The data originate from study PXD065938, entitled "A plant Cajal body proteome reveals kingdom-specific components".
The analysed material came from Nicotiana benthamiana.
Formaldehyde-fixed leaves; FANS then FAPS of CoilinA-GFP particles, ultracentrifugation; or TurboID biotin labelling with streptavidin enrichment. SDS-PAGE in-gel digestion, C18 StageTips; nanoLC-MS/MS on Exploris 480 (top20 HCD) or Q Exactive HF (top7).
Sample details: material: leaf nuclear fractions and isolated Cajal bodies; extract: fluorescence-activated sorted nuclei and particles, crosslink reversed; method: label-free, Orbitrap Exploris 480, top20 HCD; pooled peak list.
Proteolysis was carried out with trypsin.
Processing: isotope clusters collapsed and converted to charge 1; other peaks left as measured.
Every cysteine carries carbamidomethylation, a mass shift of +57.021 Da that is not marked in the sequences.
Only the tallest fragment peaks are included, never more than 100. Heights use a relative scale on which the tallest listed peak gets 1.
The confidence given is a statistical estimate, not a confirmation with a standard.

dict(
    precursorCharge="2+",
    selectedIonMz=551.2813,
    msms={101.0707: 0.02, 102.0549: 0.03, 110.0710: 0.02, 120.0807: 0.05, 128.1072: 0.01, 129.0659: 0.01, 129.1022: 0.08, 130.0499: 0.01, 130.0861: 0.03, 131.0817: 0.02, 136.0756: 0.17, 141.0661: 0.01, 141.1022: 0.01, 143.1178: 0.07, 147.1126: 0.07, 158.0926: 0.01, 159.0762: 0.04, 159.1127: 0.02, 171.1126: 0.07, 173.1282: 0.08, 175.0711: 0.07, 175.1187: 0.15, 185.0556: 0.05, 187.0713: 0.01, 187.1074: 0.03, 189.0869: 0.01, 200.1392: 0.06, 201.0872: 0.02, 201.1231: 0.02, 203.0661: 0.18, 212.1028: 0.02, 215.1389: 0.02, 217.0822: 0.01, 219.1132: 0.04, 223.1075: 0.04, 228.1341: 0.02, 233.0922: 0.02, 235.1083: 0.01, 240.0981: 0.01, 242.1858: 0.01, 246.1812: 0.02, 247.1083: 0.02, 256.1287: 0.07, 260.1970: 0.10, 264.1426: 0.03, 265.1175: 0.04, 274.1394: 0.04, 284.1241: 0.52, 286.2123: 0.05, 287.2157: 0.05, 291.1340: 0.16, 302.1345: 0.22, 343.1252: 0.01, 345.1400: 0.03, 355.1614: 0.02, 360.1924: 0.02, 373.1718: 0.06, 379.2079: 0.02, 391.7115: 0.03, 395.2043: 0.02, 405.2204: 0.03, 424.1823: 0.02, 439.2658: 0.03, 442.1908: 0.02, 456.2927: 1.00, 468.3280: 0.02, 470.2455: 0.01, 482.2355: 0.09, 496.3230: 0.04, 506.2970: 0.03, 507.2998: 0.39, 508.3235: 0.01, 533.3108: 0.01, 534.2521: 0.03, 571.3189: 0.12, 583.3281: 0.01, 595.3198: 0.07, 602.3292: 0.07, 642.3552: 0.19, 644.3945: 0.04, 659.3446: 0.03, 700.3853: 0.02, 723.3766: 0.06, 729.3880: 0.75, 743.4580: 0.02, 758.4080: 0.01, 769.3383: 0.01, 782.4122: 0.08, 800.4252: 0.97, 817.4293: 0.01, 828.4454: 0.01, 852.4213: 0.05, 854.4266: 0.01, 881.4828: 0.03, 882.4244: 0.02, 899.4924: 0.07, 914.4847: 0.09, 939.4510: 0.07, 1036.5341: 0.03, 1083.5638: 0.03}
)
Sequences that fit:
1. DSVASADPALR (confidence 0.99)
Modifications: none
Formula: C45H76N14O18
Monoisotopic mass: 1100.5462 Da
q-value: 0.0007
From protein: UBP1-associated protein 2C-like (LOC104246524, A0A1U7YN22)
Protein positions: 74-84
Precursor neutral mass: 1100.548 Da
Stretches of unproven order: D1-S2, P8-L10
Ion assignments:
131.0817: AS-CO internal
141.0661: AS-H2O internal
143.1178: VA-CO internal
158.0926: y_1-NH3
159.0762: AS internal
159.1127: SV-CO internal
171.1126: VA internal
175.0711: a_2
175.1187: y_1
185.0556: b_2-H2O
187.0713: AD internal
187.1074: SV internal
203.0661: b_2
274.1394: a_3
284.1241: b_3-H2O
302.1345: b_3
345.1400: ASAD internal
355.1614: b_4-H2O
373.1718: b_4
391.7115: y_8-H2O++
439.2658: y_4-NH3
442.1908: b_5-H2O
456.2927: y_4
571.3189: y_5
642.3552: y_6
729.3880: y_7
782.4122: y_8-H2O
800.4252: y_8
881.4828: y_9-H2O
899.4924: y_9